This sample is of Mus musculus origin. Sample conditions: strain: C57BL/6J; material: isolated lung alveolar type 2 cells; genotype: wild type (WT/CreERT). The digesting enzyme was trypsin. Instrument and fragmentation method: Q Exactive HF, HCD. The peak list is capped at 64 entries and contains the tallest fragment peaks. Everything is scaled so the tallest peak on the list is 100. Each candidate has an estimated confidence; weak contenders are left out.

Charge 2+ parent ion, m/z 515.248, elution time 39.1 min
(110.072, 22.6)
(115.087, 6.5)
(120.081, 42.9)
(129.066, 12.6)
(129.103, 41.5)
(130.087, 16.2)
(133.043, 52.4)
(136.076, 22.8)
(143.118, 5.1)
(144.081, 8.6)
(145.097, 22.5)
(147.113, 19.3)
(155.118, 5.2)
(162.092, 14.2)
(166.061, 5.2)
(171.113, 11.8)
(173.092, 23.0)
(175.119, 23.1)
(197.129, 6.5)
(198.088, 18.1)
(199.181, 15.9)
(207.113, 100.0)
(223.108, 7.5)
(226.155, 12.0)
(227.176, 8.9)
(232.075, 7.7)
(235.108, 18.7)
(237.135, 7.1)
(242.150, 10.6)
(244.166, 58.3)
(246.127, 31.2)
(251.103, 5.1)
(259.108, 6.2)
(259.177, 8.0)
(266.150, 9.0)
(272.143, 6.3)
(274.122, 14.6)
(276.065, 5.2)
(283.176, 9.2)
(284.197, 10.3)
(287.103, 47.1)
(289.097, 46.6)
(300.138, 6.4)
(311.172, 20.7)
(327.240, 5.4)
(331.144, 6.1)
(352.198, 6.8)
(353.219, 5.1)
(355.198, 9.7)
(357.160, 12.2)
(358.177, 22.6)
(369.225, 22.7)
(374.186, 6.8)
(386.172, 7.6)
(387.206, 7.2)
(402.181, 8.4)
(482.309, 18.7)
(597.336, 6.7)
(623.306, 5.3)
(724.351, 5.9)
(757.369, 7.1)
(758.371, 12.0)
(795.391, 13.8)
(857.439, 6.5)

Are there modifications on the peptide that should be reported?
No reportable modification.

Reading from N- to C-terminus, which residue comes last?
Lysine, i.e. K.

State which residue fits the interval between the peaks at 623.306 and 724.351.
The step is 101.045; threonine (T) has residue mass 101.048 and matches it.

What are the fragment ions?
| m/z | ion |
|---|---|
| 147.113 | y1 +K |
| 244.166 | y2 +P |
| 623.306 | y5 +SYE |
| 724.351 | y6 +T |
| 795.391 | y7 +A |
| 235.108 | b2 +SF |
| 129.103 | y1-18 |
| 130.087 | y1-17 |
| 226.155 | y2-18 |
| 355.198 | y3-18 |
| 207.113 | a2 |
| 120.081 | immonium F |
| 136.076 | immonium Y |

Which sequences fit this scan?
SFATSYEPK, 99%
Probably mixed in: TAVC[+57.0215]DIPPR [z=2] - b2 173.092, y1 175.119, y3 369.225, y4 482.309, y5 597.336, y6 757.369